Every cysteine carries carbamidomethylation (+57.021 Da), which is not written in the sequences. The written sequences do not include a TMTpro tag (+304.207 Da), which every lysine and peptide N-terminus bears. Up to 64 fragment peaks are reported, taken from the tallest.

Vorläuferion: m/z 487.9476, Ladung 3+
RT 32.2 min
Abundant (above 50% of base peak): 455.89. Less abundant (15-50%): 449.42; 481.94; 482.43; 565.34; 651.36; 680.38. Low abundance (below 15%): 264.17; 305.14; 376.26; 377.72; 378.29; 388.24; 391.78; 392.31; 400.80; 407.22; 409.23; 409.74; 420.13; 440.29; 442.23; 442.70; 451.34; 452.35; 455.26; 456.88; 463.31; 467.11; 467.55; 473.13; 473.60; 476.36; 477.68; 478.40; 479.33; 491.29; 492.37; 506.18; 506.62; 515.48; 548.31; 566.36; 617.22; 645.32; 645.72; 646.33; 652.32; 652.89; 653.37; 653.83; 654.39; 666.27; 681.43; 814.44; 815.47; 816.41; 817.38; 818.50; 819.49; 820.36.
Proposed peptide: SVPGHDNK - 0.99
Modified residues: only the fixed ones | Formula: C51[13C]14H106N14[15N]4O19 | Theoretical neutral mass: 1460.8233 Da | Error: -1.6 ppm | Share of listed intensity explained: 33% | Backbone bonds with an ion: 6 of 7 | Species: Homo sapiens | Residues whose order the peaks leave open: P3-G4
Ions assigned:
- b5++, 391.78
- b1, 392.31
- y4++, 409.23
- b6++, 449.42
- y1, 451.34
- y1 isotope, 452.35
- a2, 463.31
- precursor-H2O+++, 481.94
- b2, 491.29
- b2 isotope, 492.37
- b7++, 506.18
- y2, 565.34
- y2 isotope, 566.36
- b4, 645.32
- y3, 680.38
- y3 isotope, 681.43

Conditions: Sample: Homo sapiens. The sample: material: cultured cells; mixed conditions: mesothelioma patient-derived cell lines 7T, 8T, 13T and healthy primary control cells. Peptides were produced with trypsin as the protease. The instrument was Orbitrap Fusion Lumos, and the fragmentation method was CID. Expect fragment mass errors of up to 0.5 m/z.